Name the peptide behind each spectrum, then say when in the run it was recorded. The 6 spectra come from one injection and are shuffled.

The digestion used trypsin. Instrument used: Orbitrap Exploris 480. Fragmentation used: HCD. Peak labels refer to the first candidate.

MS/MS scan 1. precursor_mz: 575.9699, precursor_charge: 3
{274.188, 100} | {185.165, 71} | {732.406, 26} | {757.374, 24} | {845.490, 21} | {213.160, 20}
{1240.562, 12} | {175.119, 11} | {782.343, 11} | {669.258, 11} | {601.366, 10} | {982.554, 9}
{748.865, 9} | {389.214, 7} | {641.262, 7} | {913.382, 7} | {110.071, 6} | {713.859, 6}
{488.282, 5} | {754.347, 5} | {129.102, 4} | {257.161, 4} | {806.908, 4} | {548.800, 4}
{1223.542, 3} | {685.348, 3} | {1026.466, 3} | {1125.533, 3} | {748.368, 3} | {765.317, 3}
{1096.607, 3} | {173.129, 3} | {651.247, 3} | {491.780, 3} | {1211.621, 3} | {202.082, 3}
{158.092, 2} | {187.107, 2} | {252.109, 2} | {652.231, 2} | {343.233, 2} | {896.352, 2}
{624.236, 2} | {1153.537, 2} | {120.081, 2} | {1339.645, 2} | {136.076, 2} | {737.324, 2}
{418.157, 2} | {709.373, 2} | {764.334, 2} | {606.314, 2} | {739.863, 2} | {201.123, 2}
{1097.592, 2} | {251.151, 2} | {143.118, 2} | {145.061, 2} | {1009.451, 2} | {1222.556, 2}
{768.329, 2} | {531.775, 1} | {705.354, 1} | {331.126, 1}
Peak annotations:
110.071,immonium H
145.061,SG internal
158.092,y1-NH3
175.119,y1
185.165,a2
187.107,VS internal
202.082,SGG internal
213.160,b2
251.151,HL internal
252.109,NH internal
257.161,y2-NH3
274.188,y2
331.126,TDN internal
389.214,y3
488.282,y4
491.780,y8^2
548.800,y9^2
601.366,y5
606.314,y10^2
685.348,y12^2
713.859,y13^2
732.406,y6
748.368,y14-H2O^2
748.865,y14-NH3^2
757.374,y14^2
806.908,y15^2
845.490,y7
982.554,y8
1125.533,b11
1211.621,y10
Peptide: IVSGGTDNHLMLVDVR
Conf.: 0.99
Other candidates: none found
Retention time: 57.1 min

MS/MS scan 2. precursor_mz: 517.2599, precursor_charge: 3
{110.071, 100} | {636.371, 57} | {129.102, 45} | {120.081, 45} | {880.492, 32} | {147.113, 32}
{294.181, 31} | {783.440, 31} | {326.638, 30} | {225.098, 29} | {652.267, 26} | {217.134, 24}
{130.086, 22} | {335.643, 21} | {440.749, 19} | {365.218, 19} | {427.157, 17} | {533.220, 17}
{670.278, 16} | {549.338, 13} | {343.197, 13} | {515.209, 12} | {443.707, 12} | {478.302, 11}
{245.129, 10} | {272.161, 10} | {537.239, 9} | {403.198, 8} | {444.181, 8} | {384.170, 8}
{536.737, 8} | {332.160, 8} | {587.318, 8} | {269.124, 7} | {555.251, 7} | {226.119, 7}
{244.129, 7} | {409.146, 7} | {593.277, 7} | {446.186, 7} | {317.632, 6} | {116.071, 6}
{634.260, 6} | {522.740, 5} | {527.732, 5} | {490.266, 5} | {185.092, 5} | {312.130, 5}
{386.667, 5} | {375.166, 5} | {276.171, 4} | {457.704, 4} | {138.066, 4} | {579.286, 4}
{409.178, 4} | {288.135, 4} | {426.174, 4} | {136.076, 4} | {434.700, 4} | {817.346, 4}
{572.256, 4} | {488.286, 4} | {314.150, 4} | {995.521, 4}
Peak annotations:
110.071,immonium H
120.081,immonium F
129.102,y1-H2O
130.086,y1-NH3
147.113,y1
217.134,PF-CO internal
225.098,b2
244.129,DK internal
245.129,PF internal
269.124,b5-H2O^2
272.161,SAL internal
276.171,y2-H2O
294.181,y2
312.130,b3
314.150,PFS-H2O internal
326.638,b6-H2O^2
332.160,PFS internal
335.643,b6^2
343.197,SALA internal
365.218,y3
375.166,b7-H2O^2
384.170,b7^2
403.198,PFSA internal
409.146,b4-H2O
427.157,b4
440.749,y8^2
446.186,SDKD internal
457.704,b8^2
478.302,y4
527.732,b10-H2O^2
536.737,b10^2
537.239,b5-H2O
549.338,y5
555.251,b5
587.318,PFSALA internal
593.277,b11^2
636.371,y6
652.267,b6-H2O
670.278,b6
783.440,y7
880.492,y8
995.521,y9
Peptide: HSSDKDPFSALAFK
Conf.: 0.99
Other candidates: none found
Retention time: 56.9 min

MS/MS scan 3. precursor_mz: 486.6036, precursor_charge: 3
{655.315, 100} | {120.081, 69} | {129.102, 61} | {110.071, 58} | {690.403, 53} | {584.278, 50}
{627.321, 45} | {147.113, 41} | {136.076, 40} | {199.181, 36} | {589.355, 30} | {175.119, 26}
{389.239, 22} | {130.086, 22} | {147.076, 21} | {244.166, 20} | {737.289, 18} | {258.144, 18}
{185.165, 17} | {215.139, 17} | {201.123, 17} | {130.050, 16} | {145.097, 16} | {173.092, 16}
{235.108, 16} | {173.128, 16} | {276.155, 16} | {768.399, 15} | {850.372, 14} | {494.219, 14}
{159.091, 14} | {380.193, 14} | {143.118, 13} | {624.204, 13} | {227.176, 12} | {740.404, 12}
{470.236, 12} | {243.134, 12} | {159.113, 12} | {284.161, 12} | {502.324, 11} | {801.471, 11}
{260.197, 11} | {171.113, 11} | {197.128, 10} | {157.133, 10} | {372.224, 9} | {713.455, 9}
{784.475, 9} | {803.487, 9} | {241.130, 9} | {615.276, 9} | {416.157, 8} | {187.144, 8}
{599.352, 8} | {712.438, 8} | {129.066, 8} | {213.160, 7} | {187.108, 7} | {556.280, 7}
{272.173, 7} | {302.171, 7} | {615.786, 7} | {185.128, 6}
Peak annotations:
129.102,y1-H2O
130.086,y1-NH3
147.113,y1
241.130,b2-NH3
258.144,y2-H2O
276.155,y2
284.161,LTS-H2O internal
302.171,LTS internal
389.239,y3
470.236,b4
502.324,y4
556.280,a6
584.278,b6
589.355,y5
627.321,a7
655.315,b7
690.403,y6
740.404,a8
768.399,b8
803.487,y7
Peptide: TRPDGGALTSILEK
Conf.: 0.99
Other candidates: none found
Retention time: 56.5 min

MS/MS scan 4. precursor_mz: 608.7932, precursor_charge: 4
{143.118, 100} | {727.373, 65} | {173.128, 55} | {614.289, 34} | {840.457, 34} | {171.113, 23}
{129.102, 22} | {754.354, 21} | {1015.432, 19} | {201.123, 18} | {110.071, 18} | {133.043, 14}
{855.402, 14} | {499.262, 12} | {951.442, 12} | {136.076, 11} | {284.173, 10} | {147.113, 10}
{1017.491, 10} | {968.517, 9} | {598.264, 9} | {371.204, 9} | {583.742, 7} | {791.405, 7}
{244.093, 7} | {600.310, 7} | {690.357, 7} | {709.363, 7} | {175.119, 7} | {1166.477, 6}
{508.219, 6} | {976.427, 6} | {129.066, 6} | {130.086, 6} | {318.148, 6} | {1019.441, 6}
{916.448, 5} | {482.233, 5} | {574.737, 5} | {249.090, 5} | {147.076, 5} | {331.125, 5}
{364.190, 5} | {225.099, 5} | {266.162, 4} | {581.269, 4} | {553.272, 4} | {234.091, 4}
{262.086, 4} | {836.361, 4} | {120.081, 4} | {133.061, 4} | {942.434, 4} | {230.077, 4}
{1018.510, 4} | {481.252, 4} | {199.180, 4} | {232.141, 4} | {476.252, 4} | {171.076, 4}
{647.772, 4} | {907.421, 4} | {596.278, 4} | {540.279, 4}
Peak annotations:
110.071,immonium H
129.102,y1-H2O
130.086,y1-NH3
136.076,immonium Y
143.118,a2
147.113,y1
171.113,b2
225.099,HS internal
230.077,ND internal
244.093,DQ internal
249.090,M[Oxidation]T internal
266.162,y2-H2O
284.173,y2
318.148,b3
331.125,TND internal
364.190,y6^2
371.204,y3
476.252,y8-NH3^2
481.252,y4-H2O
482.233,y4-NH3
499.262,y4
540.279,y9-NH3^2
596.278,y5-H2O
614.289,y5
709.363,y6-H2O
727.373,y6
840.457,y7
907.421,y15^2
968.517,y8
Peptide: GLM[Oxidation]TTVHSYTNDQQILDQSHK
Conf.: 0.99
Other candidates: none found
Probably co-isolated: TVC[Carbamidomethyl]TGVEM[Oxidation]FR (2+), giving y1 175.119, b2 201.123, y4 598.264, y6 754.354, y7 855.402, y8 1015.432
Retention time: 50.0 min

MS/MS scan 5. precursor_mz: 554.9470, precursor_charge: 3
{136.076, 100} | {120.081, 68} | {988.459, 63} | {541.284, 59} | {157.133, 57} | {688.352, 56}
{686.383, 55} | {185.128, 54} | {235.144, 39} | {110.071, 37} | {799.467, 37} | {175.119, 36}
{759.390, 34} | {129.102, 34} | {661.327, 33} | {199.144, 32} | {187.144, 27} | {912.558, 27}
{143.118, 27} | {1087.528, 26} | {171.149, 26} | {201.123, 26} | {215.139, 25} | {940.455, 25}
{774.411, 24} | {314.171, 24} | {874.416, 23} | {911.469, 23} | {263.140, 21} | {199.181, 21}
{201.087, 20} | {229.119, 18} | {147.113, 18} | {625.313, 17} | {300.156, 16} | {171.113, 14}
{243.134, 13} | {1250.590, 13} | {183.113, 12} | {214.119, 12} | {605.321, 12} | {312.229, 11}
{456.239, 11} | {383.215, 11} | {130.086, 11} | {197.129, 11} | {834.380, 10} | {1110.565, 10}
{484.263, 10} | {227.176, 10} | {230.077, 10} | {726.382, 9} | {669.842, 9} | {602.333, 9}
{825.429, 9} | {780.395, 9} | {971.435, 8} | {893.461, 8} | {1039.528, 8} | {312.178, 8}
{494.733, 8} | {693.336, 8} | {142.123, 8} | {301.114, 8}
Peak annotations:
110.071,immonium H
120.081,immonium F
136.076,immonium Y
157.133,a2
175.119,y1
185.128,b2
201.087,AE internal
201.123,EV-CO internal
214.119,VN internal
229.119,EV internal
230.077,ND internal
235.144,VY-CO internal
263.140,VY internal
300.156,AEV internal
301.114,NDA internal
312.178,y2
314.171,b3
383.215,y3
484.263,y4
494.733,y9^2
541.284,y5
688.352,y6
759.390,y7
874.416,y8
971.435,y9-NH3
988.459,y9
1087.528,y10
1250.590,y11
Peptide: LAEVYVNDAFGTAHR
Conf.: 0.99
Other candidates: none found
Retention time: 55.7 min

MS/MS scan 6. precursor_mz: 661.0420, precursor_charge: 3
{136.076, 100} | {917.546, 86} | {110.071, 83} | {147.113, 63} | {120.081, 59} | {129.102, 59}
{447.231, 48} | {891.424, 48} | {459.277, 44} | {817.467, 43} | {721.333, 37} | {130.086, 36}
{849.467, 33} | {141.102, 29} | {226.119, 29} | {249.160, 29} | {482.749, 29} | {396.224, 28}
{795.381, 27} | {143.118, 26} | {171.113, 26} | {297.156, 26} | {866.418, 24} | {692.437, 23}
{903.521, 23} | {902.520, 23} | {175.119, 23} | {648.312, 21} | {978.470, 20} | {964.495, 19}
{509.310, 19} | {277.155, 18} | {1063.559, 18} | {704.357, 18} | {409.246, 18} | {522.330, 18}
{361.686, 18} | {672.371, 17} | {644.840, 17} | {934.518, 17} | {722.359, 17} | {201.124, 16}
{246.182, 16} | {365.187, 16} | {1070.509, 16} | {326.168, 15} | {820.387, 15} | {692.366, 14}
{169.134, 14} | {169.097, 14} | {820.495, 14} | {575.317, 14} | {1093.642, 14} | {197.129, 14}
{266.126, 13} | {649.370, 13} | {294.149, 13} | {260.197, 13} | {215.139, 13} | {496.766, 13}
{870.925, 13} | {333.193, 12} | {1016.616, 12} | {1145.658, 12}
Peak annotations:
129.102,y1-H2O
130.086,y1-NH3
143.118,a2
147.113,y1
171.113,b2
294.149,y2
297.156,y5^2
365.187,y3
396.224,y7^2
692.366,y6
817.467,y16-CH4SO^2
849.467,y16^2
902.520,y18-CH4SO^2
934.518,y18^2
1093.642,b11
Peptide: LGIGDVTRPLAPVVVEAM[Oxidation]K
Conf.: 0.95
Other candidates: none found
Probably co-isolated: APM[Oxidation]VIGHLEVPQAVIYVK (3+), giving b2 169.097, y2 246.182, y3 409.246, y4 522.330, y6 692.437, y7 820.495, y8 917.546, b9 964.495, y9 1016.616, b10 1063.559, y10 1145.658
Retention time: 64.6 min